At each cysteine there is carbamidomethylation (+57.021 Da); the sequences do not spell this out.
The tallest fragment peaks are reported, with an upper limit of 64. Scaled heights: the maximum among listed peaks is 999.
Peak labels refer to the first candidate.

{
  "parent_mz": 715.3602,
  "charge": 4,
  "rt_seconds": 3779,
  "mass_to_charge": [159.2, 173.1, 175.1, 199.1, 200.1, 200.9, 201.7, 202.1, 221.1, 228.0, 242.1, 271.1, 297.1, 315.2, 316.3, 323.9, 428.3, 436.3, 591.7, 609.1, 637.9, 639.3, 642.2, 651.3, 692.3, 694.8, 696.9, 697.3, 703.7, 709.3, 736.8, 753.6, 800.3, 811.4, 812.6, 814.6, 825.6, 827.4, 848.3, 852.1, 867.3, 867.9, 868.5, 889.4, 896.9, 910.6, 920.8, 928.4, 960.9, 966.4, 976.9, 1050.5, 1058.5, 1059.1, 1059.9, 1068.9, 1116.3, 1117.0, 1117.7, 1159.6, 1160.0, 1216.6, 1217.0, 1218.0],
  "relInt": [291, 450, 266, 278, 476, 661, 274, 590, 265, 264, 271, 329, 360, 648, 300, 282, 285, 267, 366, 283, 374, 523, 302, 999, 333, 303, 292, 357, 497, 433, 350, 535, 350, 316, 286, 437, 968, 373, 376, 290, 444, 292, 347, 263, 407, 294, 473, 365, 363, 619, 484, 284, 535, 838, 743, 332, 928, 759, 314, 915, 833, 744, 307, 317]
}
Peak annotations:
173.1 → a2
175.1 → y1
200.9 → b2
315.2 → b3
428.3 → b4
651.3 → y6
814.6 → y7
867.3 → y15 2+
889.4 → b8-NH3
966.4 → b17 2+
976.9 → y17 2+
1058.5 → y18 2+
1116.3 → y19 2+
1159.6 → y20 2+
1216.6 → y21 2+
Best hit: ISNLLSDYGYHLRGNEVLYNGFTGR (prob. 0.99)
Modified residues: none; Monoisotopic mass: 2857.4147 Da; Matched intensity: 31%; Bond coverage: 12 of 24; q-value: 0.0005; Species: Homo sapiens; Precursor neutral mass: 2857.412 Da

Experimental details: Organism: Homo sapiens. Sample conditions: strain: U2OS; material: cell lysate immunoprecipitate; treatment: neocarzinostatin; time: 2 h; antibody: S2P-RNAPII; extract: immunoprecipitation, on-bead digestion. Proteins were proteolysed with trypsin. Fragmentation was carried out by HCD, with Orbitrap Fusion Lumos as the instrument. Fragment tolerance: 0.5 m/z.